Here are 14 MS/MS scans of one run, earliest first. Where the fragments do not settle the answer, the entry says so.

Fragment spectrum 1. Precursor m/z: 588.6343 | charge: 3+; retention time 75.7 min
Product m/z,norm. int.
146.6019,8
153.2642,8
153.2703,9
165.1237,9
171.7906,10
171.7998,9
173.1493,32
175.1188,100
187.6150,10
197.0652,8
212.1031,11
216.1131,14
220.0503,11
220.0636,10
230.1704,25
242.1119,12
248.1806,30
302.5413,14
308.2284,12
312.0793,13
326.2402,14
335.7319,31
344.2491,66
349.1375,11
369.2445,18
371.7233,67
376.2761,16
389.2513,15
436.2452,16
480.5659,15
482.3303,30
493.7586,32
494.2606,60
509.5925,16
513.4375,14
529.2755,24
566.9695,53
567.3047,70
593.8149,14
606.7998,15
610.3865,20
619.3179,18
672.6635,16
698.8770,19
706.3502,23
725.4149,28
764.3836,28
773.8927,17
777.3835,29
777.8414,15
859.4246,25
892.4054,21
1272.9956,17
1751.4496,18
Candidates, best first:
1. (tmt)-RLQDEDASSTQQR selected as M+1 (prob. 0.99)
Bonds covered: 6 of 12
Species: Homo sapiens
Observed mass: 1762.881 Da (M+1 peak)
Assigned peaks: 175.1188 y1, 230.1704 tag ion, 371.7233 b4^2, 436.2452 b5^2, 482.3303 b2-NH3, 493.7586 b6^2, 494.2606 b6^2 M+1, 529.2755 b7^2, 610.3865 b3-NH3, 619.3179 y5, 706.3502 y6, 725.4149 b4-NH3, 777.3835 y7, 892.4054 y8

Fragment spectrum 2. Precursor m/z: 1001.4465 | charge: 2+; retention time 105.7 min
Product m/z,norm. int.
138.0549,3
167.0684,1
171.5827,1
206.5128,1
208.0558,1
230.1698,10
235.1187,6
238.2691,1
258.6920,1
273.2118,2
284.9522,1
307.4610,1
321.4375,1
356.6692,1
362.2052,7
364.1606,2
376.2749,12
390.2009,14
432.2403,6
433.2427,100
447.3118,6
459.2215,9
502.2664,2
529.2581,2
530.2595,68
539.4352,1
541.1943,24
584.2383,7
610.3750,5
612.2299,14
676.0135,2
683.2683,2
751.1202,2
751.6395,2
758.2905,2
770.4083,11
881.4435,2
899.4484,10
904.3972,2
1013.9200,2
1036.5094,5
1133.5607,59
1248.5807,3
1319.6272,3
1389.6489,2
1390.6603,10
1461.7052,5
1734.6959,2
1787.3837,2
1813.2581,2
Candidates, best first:
1. (tmt)-C(cam)C(triox)AAADPHEC(cam)YAK(tmt) (prob. 0.90)
Bonds covered: 12 of 12
Species: Homo sapiens
Observed mass: 2000.878 Da
Assigned peaks: 230.1698 tag ion, 235.1187 internal PH, 362.2052 a1, 364.1606 internal PHE, 376.2749 y1, 390.2009 b1, 447.3118 y2, 541.1943 b2, 584.2383 a3, 610.3750 y3, 612.2299 b3, 683.2683 b4, 758.2905 internal PHEC(cam)YA, 770.4083 y4, 881.4435 y5-H2O, 899.4484 y5, 1036.5094 y6, 1133.5607 y7, 1248.5807 y8, 1319.6272 y9, 1390.6603 y10, 1461.7052 y11

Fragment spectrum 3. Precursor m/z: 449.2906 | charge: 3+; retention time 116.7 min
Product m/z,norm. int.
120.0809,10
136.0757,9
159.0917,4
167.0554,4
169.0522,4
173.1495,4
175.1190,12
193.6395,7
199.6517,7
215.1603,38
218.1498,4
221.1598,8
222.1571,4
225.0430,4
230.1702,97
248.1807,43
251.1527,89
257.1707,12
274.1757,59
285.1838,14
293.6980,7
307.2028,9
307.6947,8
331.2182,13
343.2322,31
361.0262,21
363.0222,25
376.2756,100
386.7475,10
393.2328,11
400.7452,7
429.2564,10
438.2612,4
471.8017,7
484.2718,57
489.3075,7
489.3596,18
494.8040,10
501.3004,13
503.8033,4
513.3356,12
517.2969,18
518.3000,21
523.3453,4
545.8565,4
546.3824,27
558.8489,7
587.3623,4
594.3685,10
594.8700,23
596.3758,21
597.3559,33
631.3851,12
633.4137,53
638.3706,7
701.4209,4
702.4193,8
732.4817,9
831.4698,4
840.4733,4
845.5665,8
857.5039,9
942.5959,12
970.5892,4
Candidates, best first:
1. (tmt)-RDIVSGLK(tmt) (prob. 0.99)
Bonds covered: 7 of 7
Species: Homo sapiens
Observed mass: 1344.850 Da
Assigned peaks: 193.6395 b1^2, 230.1702 tag ion, 251.1527 b2^2, 307.6947 b3^2, 376.2756 y1, 400.7452 b5^2, 429.2564 b6^2, 484.2718 b2-NH3, 489.3596 y2, 501.3004 b2, 546.3824 y3, 596.3758 b3-H2O, 597.3559 b3-NH3, 633.4137 y4, 732.4817 y5, 840.4733 b6-NH3, 845.5665 y6, 857.5039 b6, 942.5959 a7, 970.5892 b7

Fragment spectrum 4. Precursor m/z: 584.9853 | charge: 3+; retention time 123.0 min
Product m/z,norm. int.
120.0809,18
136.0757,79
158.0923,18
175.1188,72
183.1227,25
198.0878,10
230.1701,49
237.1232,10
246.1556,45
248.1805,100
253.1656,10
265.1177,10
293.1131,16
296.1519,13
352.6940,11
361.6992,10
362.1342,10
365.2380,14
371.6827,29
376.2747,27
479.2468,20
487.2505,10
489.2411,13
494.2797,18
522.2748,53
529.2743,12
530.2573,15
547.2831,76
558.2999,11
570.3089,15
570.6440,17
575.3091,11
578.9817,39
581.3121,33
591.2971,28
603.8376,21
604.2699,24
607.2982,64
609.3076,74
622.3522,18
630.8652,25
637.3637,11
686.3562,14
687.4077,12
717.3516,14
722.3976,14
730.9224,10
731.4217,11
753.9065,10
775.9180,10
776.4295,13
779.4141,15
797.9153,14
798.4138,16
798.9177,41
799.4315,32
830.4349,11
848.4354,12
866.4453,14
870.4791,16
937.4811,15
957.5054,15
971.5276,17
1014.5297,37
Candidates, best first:
1. (tmt)-T(fo)YSLGSALRPSTSR (prob. 0.45)
2. (tmt)-TYS(fo)LGSALRPSTSR (prob. 0.45)
Species: Homo sapiens
Observed mass: 1751.934 Da
Assigned peaks under the best match: 136.0757 imm(Y), 158.0923 y1-NH3, 175.1188 y1, 230.1701 tag ion, 494.2797 a2, 522.2748 b2, 529.2743 y5-H2O, 530.2573 y5-NH3, 547.2831 y5, 578.9817 parent-H2O^3, 581.3121 a3, 591.2971 b3-H2O, 603.8376 b9^2, 609.3076 b3, 686.3562 y6-NH3, 722.3976 b4, 779.4141 b5, 848.4354 b6-H2O, 866.4453 b6, 870.4791 y8-NH3, 937.4811 b7, 957.5054 y9-NH3, 1014.5297 y10-NH3

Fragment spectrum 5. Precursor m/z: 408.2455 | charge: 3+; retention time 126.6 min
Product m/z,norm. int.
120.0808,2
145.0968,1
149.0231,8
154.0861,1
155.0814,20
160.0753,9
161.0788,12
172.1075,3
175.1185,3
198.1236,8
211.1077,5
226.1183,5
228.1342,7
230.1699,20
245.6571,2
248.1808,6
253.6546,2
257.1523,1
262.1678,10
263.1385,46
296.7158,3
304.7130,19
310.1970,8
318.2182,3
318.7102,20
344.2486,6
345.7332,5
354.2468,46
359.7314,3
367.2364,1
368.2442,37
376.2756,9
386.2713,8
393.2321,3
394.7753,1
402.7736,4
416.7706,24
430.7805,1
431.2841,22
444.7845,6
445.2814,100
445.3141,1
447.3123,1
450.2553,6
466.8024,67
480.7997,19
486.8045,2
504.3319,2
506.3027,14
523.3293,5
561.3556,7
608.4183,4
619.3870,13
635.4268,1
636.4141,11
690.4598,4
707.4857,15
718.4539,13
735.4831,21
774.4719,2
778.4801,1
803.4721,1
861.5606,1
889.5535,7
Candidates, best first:
1. (tmt)-RHLVPGAPF (prob. 0.99)
Bonds covered: 7 of 8
Observed mass: 1221.715 Da
Assigned peaks: 120.0808 imm(F), 155.0814 internal PG, 226.1183 internal PGA, 230.1699 tag ion, 253.6546 b2-NH3^2, 262.1678 b2^2, 263.1385 y2, 310.1970 b3-NH3^2, 318.7102 b3^2, 359.7314 b4-NH3^2, 367.2364 internal LVPG, 368.2442 b4^2, 386.2713 b1, 416.7706 b5^2, 445.2814 b6^2, 480.7997 b7^2, 506.3027 b2-NH3, 523.3293 b2, 608.4183 a3, 619.3870 b3-NH3, 636.4141 b3, 707.4857 a4, 718.4539 b4-NH3, 735.4831 b4, 861.5606 a6, 889.5535 b6

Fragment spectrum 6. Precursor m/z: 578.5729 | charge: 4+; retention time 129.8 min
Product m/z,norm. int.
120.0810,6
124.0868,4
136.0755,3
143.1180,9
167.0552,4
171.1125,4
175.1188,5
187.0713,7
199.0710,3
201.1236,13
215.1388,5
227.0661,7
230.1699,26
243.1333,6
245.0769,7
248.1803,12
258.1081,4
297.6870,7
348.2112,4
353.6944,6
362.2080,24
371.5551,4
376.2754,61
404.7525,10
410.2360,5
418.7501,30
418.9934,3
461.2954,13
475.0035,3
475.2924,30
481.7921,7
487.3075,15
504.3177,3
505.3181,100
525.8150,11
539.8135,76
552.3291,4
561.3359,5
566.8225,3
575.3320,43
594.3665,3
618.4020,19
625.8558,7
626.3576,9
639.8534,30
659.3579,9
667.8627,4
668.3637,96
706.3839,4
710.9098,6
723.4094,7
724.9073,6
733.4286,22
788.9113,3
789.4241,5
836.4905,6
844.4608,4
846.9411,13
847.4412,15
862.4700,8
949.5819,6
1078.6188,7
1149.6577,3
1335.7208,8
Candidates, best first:
1. (tmt)-RAHELIEAEGIEDIEK(tmt) selected as M+1 (prob. 0.99)
Bonds covered: 13 of 15
Species: Homo sapiens
Observed mass: 2310.262 Da (M+1 peak)
Assigned peaks: 143.1180 internal GI-CO, 171.1125 internal GI, 187.0713 internal EG, 215.1388 internal EL-CO, 227.0661 internal ED-H2O, 230.1699 tag ion, 243.1333 internal EL, 245.0769 internal ED, 258.1081 internal AEG, 297.6870 b3^2, 353.6944 b4-NH3^2, 362.2080 b4^2, 376.2754 y1, 410.2360 b5-NH3^2, 418.7501 b5^2, 475.2924 b6^2, 487.3075 y2-H2O, 505.3181 y2, 539.8135 b7^2, 566.8225 b8-NH3^2, 575.3320 b8^2, 594.3665 b3, 618.4020 y3, 639.8534 b9^2, 659.3579 b10-H2O^2, 668.3637 b10^2, 706.3839 b4-NH3, 723.4094 b4, 724.9073 b11^2, 733.4286 y4, 789.4241 b12^2, 836.4905 b5, 844.4608 y5-H2O, 846.9411 b13^2, 847.4412 b13^2 M+1, 862.4700 y5, 949.5819 b6, 1078.6188 b7, 1149.6577 b8, 1335.7208 b10

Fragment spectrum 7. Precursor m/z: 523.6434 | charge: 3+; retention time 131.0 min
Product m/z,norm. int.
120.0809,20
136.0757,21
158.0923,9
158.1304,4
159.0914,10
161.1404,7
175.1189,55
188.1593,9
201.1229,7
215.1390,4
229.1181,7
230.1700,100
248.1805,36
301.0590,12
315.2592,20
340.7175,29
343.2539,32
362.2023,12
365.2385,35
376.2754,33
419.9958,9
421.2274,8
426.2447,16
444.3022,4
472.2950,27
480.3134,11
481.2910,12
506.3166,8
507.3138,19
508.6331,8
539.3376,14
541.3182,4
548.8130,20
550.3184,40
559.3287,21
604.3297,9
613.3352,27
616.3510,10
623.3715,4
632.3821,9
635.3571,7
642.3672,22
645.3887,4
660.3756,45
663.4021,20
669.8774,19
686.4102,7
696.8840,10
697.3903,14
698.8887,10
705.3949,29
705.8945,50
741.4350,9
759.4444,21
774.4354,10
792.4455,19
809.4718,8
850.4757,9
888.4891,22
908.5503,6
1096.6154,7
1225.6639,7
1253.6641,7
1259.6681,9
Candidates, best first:
1. (tmt)-LESQVSRYK(tmt) selected as M+1 (prob. 0.95)
Bonds covered: 5 of 8
Species: Homo sapiens
Observed mass: 1567.908 Da (M+1 peak)
Assigned peaks: 136.0757 imm(Y), 230.1700 tag ion, 315.2592 a1, 343.2539 b1, 376.2754 y1, 444.3022 a2, 472.2950 b2, 539.3376 y2, 541.3182 b3-H2O, 548.8130 y7^2, 559.3287 b3, 604.3297 y8-H2O^2, 613.3352 y8^2, 1096.6154 y7, 1225.6639 y8

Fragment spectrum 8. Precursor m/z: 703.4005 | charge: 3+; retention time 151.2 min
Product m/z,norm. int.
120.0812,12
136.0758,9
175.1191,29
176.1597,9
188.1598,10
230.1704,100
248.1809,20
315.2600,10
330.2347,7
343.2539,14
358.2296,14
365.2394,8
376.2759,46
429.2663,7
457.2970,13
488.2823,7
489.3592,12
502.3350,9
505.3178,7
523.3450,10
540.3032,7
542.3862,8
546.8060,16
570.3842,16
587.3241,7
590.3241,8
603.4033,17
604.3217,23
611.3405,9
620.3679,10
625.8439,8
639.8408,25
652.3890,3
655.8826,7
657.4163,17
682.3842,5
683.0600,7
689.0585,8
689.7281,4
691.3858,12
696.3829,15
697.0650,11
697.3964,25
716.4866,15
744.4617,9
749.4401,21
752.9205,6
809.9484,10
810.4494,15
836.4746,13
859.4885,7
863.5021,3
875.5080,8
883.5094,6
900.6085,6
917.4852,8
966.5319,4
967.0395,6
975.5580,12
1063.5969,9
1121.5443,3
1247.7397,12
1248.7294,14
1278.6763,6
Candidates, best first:
1. (tmt)-FYALRPDRDIELTLR selected as M+1 (prob. 0.85)
2. something else (prob. 0.15)
Bonds covered: 7 of 14
Species: Homo sapiens
Observed mass: 2107.180 Da (M+1 peak)
Assigned peaks: 120.0812 imm(F), 136.0758 imm(Y), 175.1191 y1, 230.1704 tag ion, 502.3350 y4, 540.3032 b2, 546.8060 b7^2, 611.3405 b3, 697.0650 parent-H2O^3, 697.3964 parent-NH3^3, 744.4617 y6, 859.4885 y7, 863.5021 b5-NH3, 967.0395 b14^2

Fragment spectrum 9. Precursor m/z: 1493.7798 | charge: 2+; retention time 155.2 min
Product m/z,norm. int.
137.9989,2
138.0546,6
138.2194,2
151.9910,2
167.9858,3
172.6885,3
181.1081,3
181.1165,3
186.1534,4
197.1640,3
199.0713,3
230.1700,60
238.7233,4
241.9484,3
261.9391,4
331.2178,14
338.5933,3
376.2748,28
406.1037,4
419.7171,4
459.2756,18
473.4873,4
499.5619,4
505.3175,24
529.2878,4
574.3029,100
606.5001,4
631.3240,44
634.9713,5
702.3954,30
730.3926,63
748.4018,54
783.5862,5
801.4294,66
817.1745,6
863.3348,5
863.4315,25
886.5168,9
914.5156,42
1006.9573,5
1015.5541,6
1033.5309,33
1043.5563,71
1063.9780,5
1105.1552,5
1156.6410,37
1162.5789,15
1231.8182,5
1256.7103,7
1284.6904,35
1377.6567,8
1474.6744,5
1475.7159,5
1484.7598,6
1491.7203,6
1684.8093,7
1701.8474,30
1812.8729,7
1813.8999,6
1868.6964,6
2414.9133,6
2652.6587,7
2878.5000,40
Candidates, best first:
1. (tmt)-TQDGVALEIQPLNSQEGIDNEEK(tmt) selected as M+1 (prob. 0.99)
Bonds covered: 18 of 22
Species: Homo sapiens
Observed mass: 2985.545 Da (M+1 peak)
Assigned peaks: 230.1700 tag ion, 331.2178 b1, 376.2748 y1, 459.2756 b2, 505.3175 y2, 574.3029 b3, 631.3240 b4, 702.3954 a5, 730.3926 b5, 748.4018 y4, 801.4294 b6, 863.4315 y5, 886.5168 a7, 914.5156 b7, 1015.5541 a8, 1033.5309 y7, 1043.5563 b8, 1156.6410 b9, 1162.5789 y8, 1256.7103 a10, 1284.6904 b10, 1377.6567 y10, 1474.6744 y11-NH3, 1484.7598 parent-NH3^2, 1491.7203 y11, 1684.8093 y13-NH3, 1701.8474 y13, 1812.8729 y14-NH3

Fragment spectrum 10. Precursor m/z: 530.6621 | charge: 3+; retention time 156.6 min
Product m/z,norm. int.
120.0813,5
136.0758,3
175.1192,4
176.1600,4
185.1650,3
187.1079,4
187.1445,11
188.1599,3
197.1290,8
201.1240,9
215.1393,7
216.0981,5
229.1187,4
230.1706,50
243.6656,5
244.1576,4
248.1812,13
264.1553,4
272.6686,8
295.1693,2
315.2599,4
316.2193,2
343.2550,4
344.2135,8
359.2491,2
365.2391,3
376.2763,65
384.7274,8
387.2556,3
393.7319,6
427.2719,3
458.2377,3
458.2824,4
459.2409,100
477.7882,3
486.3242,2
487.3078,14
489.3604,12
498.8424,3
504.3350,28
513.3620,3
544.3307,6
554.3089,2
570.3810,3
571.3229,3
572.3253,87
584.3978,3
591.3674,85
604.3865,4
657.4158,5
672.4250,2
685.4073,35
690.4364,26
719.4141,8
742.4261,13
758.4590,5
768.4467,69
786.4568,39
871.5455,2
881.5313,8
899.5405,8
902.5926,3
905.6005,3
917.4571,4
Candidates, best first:
1. (tmt)-NDIITIVSQK(tmt) selected as M+1 (prob. 0.99)
Bonds covered: 9 of 9
Species: Homo sapiens
Observed mass: 1588.964 Da (M+1 peak)
Assigned peaks: 187.1079 internal VS, 187.1445 internal IT-CO, 197.1290 internal IT-H2O, 201.1240 internal DI-CO, 215.1393 internal IT, 216.0981 internal SQ, 229.1187 internal DI, 230.1706 tag ion, 244.1576 y2-NH3^2, 316.2193 a1, 344.2135 b1, 359.2491 y1-NH3, 376.2763 y1, 459.2409 b2, 486.3242 y2-H2O, 487.3078 y2-NH3, 504.3350 y2, 544.3307 a3, 554.3089 b3-H2O, 572.3253 b3, 591.3674 y3, 657.4158 a4, 672.4250 y4-H2O, 685.4073 b4, 690.4364 y4, 758.4590 a5, 768.4467 b5-H2O, 786.4568 b5, 871.5455 a6, 881.5313 b6-H2O, 899.5405 b6

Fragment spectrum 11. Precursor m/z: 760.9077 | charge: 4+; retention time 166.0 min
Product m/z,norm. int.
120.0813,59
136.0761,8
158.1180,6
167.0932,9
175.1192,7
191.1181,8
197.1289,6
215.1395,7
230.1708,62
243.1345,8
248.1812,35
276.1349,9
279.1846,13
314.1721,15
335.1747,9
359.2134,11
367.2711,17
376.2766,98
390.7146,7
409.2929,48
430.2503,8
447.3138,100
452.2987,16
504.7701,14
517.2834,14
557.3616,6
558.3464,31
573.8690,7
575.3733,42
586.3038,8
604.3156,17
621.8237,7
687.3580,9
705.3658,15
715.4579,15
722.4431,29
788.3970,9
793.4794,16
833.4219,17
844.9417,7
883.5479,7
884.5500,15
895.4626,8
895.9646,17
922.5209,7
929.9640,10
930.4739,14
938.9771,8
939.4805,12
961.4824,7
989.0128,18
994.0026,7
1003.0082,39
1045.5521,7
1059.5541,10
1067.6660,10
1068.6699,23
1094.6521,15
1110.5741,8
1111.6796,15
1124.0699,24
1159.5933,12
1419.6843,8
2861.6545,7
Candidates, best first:
1. (tmt)-EASSTQQETIDRLTSQLEAFQAK(tmt) selected as M+1 (prob. 0.99)
Bonds covered: 19 of 22
Species: Homo sapiens
Observed mass: 3039.602 Da (M+1 peak)
Assigned peaks: 120.0813 imm(F), 197.1289 internal TI-H2O, 215.1395 internal TI, 230.1708 tag ion, 243.1345 internal LE, 276.1349 internal FQ, 314.1721 internal LEA, 359.2134 b1, 376.2766 y1, 430.2503 b2, 447.3138 y2, 517.2834 b3, 557.3616 y3-H2O, 558.3464 y3-NH3, 575.3733 y3, 586.3038 b4-H2O, 604.3156 b4, 687.3580 b5-H2O, 705.3658 b5, 722.4431 y4, 788.3970 b12^2, 793.4794 y5, 833.4219 b6, 844.9417 b13^2, 895.4626 b14^2, 895.9646 b14^2 M+1, 922.5209 y6, 930.4739 b15-NH3^2, 938.9771 b15^2, 939.4805 b15^2 M+1, 961.4824 b7, 994.0026 b16-H2O^2, 1003.0082 b16^2, 1059.5541 b17^2, 1124.0699 b18^2, 1159.5933 b19^2, 1419.6843 b11

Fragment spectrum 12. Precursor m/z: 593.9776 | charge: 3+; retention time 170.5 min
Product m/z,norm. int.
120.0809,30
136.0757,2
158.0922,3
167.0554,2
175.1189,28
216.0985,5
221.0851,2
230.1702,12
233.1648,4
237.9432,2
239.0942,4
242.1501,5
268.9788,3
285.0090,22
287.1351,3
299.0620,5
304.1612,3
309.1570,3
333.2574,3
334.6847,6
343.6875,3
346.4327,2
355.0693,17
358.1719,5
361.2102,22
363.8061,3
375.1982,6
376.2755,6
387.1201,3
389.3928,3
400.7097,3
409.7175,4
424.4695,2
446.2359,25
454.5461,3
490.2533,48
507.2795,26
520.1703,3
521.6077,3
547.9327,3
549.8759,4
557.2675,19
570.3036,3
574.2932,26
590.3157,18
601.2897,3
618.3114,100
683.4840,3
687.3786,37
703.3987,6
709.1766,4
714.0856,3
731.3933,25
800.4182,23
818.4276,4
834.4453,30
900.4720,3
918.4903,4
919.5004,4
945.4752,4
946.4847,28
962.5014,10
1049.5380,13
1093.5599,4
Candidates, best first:
1. (tmt)-MEQISQFLQAAER (prob. 0.99)
Bonds covered: 12 of 12
Species: Homo sapiens
Observed mass: 1778.911 Da
Assigned peaks: 120.0809 imm(F), 158.0922 y1-NH3, 175.1189 y1, 216.0985 internal SQ, 230.1702 tag ion, 242.1501 internal QI, 287.1351 y2-NH3, 304.1612 y2, 358.1719 y3-NH3, 361.2102 b1, 375.1982 y3, 446.2359 y4, 490.2533 b2, 557.2675 y5-NH3, 574.2932 y5, 590.3157 a3, 601.2897 b3-NH3, 618.3114 b3, 687.3786 y6, 703.3987 a4, 731.3933 b4, 800.4182 b5-H2O, 818.4276 b5, 834.4453 y7, 918.4903 a6, 945.4752 y8-NH3, 946.4847 b6, 962.5014 y8, 1049.5380 y9, 1093.5599 b7

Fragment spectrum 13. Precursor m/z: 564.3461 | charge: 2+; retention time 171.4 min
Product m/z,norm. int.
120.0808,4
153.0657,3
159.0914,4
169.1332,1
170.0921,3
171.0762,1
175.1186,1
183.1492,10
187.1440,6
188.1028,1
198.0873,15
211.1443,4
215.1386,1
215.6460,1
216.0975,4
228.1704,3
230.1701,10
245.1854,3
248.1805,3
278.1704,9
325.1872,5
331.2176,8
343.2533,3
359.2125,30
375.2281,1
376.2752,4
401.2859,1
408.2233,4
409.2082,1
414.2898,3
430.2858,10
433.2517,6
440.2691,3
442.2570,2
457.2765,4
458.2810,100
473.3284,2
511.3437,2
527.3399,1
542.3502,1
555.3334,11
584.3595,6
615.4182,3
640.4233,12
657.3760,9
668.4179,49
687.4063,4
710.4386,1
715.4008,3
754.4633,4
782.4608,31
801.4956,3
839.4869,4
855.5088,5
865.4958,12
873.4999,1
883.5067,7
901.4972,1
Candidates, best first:
1. (tmt)-EVPLNTII (prob. 0.99)
Bonds covered: 6 of 7
Species: Homo sapiens
Observed mass: 1126.678 Da
Assigned peaks: 183.1492 internal PL-CO, 187.1440 internal TI-CO, 188.1028 internal NT-CO, 198.0873 internal NT-H2O, 211.1443 internal PL, 215.1386 internal TI, 216.0975 internal NT, 230.1701 tag ion, 245.1854 y2, 325.1872 internal PLN, 331.2176 a1, 359.2125 b1, 430.2858 a2, 440.2691 b2-H2O, 458.2810 b2, 527.3399 a3, 555.3334 b3, 640.4233 a4, 668.4179 b4, 754.4633 a5, 782.4608 b5, 855.5088 a6, 865.4958 b6-H2O, 883.5067 b6

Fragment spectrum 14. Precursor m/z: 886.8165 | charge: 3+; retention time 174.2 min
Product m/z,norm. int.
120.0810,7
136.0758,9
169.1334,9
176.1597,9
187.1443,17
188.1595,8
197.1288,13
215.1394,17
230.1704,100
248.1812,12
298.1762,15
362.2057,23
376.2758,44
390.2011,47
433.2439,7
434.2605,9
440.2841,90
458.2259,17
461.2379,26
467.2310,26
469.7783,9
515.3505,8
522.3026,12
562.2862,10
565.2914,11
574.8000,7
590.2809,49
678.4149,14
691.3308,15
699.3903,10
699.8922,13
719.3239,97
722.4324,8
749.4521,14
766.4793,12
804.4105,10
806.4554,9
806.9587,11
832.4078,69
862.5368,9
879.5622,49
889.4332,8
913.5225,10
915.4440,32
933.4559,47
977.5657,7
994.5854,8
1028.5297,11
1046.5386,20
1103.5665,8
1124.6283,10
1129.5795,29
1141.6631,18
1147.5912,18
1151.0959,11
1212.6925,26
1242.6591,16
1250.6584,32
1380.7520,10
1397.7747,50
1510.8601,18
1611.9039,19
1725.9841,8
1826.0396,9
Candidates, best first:
1. (tmt)-C(cam)AEEITLTIGQAFDLAYRK(tmt) selected as M+1 (prob. 0.99)
Bonds covered: 15 of 18
Species: Homo sapiens
Observed mass: 2657.428 Da (M+1 peak)
Assigned peaks: 120.0810 imm(F), 136.0758 imm(Y), 187.1443 internal IT-CO, 197.1288 internal IT-H2O, 215.1394 internal IT, 230.1704 tag ion, 362.2057 a1, 376.2758 y1, 390.2011 b1, 433.2439 a2, 440.2841 y5^2, 461.2379 b2, 515.3505 y2-NH3, 562.2862 a3, 590.2809 b3, 678.4149 y3-NH3, 691.3308 a4, 699.3903 y10^2, 699.8922 y10^2 M+1, 719.3239 b4, 749.4521 y4-NH3, 766.4793 y4, 804.4105 a5, 806.4554 y12^2, 806.9587 y12^2 M+1, 832.4078 b5, 862.5368 y5-NH3, 879.5622 y5, 913.5225 y14^2, 915.4440 b6-H2O, 933.4559 b6, 977.5657 y6-NH3, 994.5854 y6, 1028.5297 b7-H2O, 1046.5386 b7, 1124.6283 y7-NH3, 1129.5795 b8-H2O, 1141.6631 y7, 1147.5912 b8, 1212.6925 y8, 1242.6591 b9-H2O, 1380.7520 y10-NH3, 1397.7747 y10, 1510.8601 y11, 1611.9039 y12, 1826.0396 y14

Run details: The sample comes from Homo sapiens. Recorded for this sample: material: lung tissue; clinical group: never-smoker lung adenocarcinoma without EGFR or ALK alteration; extract: tryptic peptides, high-pH reversed-phase fraction, global proteome; fraction: 15. Digested with trypsin. Peptides were fragmented with HCD and the spectra were recorded on Q Exactive.